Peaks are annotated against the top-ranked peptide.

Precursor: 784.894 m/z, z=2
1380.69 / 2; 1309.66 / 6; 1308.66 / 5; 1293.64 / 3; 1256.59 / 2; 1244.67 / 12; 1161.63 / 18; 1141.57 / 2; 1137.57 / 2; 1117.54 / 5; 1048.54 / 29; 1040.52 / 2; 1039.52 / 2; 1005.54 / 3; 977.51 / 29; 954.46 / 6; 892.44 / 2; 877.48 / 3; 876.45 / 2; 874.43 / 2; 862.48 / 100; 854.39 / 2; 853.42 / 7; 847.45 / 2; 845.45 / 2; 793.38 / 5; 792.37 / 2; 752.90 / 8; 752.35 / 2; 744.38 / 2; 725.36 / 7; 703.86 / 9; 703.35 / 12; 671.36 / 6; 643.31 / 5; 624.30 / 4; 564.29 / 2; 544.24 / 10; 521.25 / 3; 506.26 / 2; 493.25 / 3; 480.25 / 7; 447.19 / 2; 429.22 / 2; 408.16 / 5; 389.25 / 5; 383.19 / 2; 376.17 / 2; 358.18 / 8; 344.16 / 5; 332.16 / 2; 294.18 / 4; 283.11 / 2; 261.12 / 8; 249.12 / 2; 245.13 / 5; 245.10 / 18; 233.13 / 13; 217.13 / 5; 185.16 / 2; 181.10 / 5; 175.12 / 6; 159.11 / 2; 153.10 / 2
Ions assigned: 175.12 y1, 389.25 y3, 862.48 y7, 977.51 y8, 1048.54 y9, 1161.63 y10, 1308.66 y11, 703.35 y12++, 261.12 b2, 408.16 b3, 521.25 b4, 845.45 y7-NH3, 480.25 y8-H2O++, 1244.67 y11-CH4SO, 671.36 y12-CH4SO++, 344.16 b3-CH4SO, 643.31 b6-CH4SO, 233.13 a2, 493.25 a4, 752.90 parent-CH4SO++, 245.10 internal PM(+15.99), 249.12 internal TF, 332.16 internal M(+15.99)LA, 358.18 internal PM(+15.99)L, 429.22 internal PM(+15.99)LA, 447.19 internal M(+15.99)LAD, 544.24 internal PM(+15.99)LAD, 1309.66 y11 isotope
Proposed sequence: YPM(+15.99)LADPTFQLTR 99%
Elemental formula: C71H109N17O21S
Share of listed intensity explained: 74%
Bond coverage: 8 of 12
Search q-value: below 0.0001
Observed mass: 1567.773 Da
Residues the ladder does not order: P7-Q10, L11-T12

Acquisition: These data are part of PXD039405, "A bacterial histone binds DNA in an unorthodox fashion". Conditions of this sample: organism: Bdellovibrio bacteriovorus; material: cells; extract: whole cell extract; method: Q Exactive, HCD, 120 min gradient. The enzyme used for digestion was trypsin. The method of fragmentation was HCD.